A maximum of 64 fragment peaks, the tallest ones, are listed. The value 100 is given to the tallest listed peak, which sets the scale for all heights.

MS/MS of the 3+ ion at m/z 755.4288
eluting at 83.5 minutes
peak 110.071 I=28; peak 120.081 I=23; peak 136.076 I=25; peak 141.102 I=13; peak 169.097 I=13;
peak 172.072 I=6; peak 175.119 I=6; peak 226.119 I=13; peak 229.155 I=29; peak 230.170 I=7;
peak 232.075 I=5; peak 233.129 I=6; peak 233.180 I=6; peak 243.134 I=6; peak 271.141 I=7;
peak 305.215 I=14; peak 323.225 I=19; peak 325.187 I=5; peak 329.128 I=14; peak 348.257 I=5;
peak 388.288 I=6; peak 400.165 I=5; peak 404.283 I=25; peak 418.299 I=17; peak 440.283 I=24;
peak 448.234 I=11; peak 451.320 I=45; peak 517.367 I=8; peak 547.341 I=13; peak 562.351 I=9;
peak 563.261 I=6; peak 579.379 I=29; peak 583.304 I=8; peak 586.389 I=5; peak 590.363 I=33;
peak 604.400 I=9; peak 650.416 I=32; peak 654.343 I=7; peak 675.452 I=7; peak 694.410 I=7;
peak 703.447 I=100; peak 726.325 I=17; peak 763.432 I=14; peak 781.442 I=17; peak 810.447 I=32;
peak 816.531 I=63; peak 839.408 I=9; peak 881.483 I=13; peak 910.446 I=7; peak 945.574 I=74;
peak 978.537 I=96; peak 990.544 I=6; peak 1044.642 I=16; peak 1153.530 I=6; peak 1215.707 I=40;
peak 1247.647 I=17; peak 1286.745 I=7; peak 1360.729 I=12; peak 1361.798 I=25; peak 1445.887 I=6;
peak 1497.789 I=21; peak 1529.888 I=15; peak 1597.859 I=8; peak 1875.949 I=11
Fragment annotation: y1+ = 451.320, y2+ = 579.379, y3+ = 650.416, y4+ = 810.447, y5+ = 881.483, y6+ = 978.537, b1+ = 404.283, b2+ = 590.363, b3+ = 703.447, b4+ = 816.531, b5+ = 945.574, b6+ = 1044.642, b8+ = 1215.707, b9+ = 1286.745, y2-NH3+ = 562.351, a3+ = 675.452, AP-CO internal = 141.102, AP internal = 169.097, NG internal = 172.072, GAP internal = 226.119, AC[+57.0215] internal = 232.075, IE internal = 243.134, VNG internal = 271.141, PAC[+57.0215] internal = 329.128, APAC[+57.0215] internal = 400.165, intact tag = 305.215
Peptide matches:
#1 [+304.2071]-VWLIEVNGAPAC[+57.0215]AQK[+304.2071]	99%
Chemical formula: C90[13C]14H168N22[15N]4O27S | Calculated monoisotopic mass: 2263.2644 Da | Error: +0.1 ppm | Bond coverage: 13 of 14 | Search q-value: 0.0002 | Protein's organism: Rattus norvegicus | Observed mass: 2263.265 Da | Residues whose order the peaks leave open: N7-G8

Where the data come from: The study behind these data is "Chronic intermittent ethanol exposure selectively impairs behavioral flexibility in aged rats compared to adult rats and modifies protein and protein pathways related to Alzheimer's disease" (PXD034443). Organism(s): Rattus norvegicus. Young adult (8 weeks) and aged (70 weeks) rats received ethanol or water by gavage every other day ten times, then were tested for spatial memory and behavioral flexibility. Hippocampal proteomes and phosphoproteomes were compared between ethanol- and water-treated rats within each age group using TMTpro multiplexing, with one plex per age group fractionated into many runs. Recorded for this sample: material: hippocampus; time: aged (70 weeks old at start); tmt mix: ethanol gavage and water gavage rats; fraction: 16. enzyme=trypsin. Tandem mass spectra were obtained on Q Exactive HF.